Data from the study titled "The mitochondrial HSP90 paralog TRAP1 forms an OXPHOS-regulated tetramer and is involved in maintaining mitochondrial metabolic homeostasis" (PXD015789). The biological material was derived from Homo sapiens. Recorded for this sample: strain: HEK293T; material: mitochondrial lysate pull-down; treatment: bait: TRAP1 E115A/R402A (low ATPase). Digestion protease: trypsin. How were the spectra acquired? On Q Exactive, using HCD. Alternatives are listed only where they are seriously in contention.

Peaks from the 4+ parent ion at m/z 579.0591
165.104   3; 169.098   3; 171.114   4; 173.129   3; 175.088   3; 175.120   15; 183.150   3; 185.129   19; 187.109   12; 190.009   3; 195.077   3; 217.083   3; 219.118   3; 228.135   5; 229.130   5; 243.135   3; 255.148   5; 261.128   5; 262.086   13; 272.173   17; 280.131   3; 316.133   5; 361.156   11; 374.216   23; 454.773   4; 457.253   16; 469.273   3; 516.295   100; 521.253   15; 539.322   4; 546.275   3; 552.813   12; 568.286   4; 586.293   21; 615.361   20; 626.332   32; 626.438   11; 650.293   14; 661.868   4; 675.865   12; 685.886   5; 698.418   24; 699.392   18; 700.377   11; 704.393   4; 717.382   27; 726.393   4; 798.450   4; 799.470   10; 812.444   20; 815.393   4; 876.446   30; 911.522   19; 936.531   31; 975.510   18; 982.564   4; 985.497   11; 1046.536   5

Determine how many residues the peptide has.
The peptide is 21 residues long.

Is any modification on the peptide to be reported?
Yes, it carries oxidation on M11 and oxidation on M17.

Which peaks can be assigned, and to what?
y1 +R = 175.120 | y4 +GAA = 374.216 | y5 +M[Oxidation] = 521.253 | y5++ = 261.128 | y6 +E = 650.293 | b6 = 698.418 | b7 +T = 799.470 | b8 +H = 936.531 | b10++ +PA = 552.813 | b11++ +M[Oxidation] = 626.332 | b12++ +V = 675.865 | b13++ +T = 726.393 | y2-NH3 = 229.130 | y5-CH4SO = 457.253 | y6-CH4SO = 586.293 | y8-CH4SO = 798.450 | b13-H2O++ = 717.382 | a2 = 173.129 | int(PAM[Oxidation]) = 316.133

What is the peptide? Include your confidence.
1. VTLRLDTHPAM[Oxidation]VTVLEM[Oxidation]GAAR (confidence 99%)